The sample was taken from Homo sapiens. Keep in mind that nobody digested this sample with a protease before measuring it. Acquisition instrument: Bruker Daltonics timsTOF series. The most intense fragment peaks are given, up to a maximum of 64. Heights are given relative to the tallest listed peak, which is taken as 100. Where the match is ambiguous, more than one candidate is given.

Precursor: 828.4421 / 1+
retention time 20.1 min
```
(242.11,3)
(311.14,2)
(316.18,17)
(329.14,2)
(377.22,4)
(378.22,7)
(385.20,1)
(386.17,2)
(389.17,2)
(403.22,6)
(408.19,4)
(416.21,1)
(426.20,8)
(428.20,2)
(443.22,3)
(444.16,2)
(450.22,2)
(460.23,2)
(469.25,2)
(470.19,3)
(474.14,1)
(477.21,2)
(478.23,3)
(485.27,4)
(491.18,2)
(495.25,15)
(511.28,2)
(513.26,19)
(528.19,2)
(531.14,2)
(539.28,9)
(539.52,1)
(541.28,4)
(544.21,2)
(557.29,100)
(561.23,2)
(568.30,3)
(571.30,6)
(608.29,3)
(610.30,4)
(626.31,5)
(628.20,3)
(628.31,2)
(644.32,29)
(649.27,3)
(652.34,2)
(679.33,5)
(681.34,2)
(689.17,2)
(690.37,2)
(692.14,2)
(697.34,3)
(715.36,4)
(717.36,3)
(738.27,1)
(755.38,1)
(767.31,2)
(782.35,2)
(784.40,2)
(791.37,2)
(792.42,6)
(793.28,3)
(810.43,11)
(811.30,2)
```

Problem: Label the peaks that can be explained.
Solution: int SPG at 242.11 | y(3) at 316.18 | int SPGS at 329.14 | y(4)-H2O at 385.20 | y(4) at 403.22 | y(5) at 460.23 | a(6) at 485.27 | b(6)-H2O at 495.25 | b(6) at 513.26 | y(6)-H2O at 539.28 | y(6) at 557.29 | b(7) at 610.30 | y(7)-H2O at 626.31 | y(7) at 644.32 | b(8)-H2O at 679.33 | b(8) at 697.34 | y(8) at 715.36 | p-H2O at 810.43

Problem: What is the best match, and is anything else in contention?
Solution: IASPGSPSL [firm, 99%]

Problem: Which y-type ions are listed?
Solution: y3, y4, y5, y6, y7 and y8.